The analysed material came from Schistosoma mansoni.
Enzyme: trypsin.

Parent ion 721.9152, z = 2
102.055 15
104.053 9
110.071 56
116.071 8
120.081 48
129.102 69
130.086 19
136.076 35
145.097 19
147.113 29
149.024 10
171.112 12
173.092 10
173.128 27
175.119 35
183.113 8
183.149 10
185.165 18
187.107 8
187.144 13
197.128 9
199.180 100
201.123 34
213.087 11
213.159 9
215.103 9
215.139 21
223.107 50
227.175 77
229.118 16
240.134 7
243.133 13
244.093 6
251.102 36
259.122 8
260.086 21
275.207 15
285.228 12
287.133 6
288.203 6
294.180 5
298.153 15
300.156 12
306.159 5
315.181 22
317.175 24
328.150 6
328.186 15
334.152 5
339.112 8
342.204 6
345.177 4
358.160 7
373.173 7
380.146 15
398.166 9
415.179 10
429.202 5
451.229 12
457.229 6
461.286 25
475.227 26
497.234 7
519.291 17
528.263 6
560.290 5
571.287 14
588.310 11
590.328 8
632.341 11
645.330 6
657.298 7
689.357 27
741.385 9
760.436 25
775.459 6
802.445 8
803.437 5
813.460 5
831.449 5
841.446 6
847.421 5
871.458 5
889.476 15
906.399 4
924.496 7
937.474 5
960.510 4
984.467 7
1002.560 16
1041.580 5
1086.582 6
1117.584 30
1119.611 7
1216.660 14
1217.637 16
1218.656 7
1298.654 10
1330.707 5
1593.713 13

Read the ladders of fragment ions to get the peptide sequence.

Since the precursor at m/z 721.9152 has charge 2+, its neutral mass is 1441.816 Da.

y ladder (C-terminus first), start = water + proton (19.018):
y1 147.113: +128.095 = K
y2 275.207: +128.094 = K
y3 461.286: +186.079 = W
y4 590.328: +129.042 = E
y6 760.436: +170.108 = a gap that could be A + V, or G + L/I
y7 889.476: +129.040 = E
y8 1002.560: +113.084 = L/I
y9 1117.584: +115.024 = D
y10 1216.660: +99.076 = V
MH+ - last y ion: 226.16 = tentatively L/I + L/I

Sequence with mass gaps: {226.16}VDLE{170.108}EWKK. Each L may be isoleucine.

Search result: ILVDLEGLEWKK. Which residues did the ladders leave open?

Gap 226.16 -> IL (226.168)
Gap 170.108 -> GL (170.106)
Its calculated mass is 1441.818 Da, and the precursor gives 1441.816.

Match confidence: 99%
Peak assignments: 102.055 [imm. E], 129.102 [y1-H2O], 130.086 [y1-NH3], 147.113 [y1], 199.180 [a2], 227.175 [b2], 275.207 [y2], 300.156 [int. LEG], 328.186 [int. LVD], 358.160 [int. DLE], 415.179 [int. DLEG], 457.229 [int. VDLE], 461.286 [y3], 590.328 [y4], 760.436 [y6], 871.458 [y7-H2O], 889.476 [y7], 1002.560 [y8], 1117.584 [y9], 1216.660 [y10]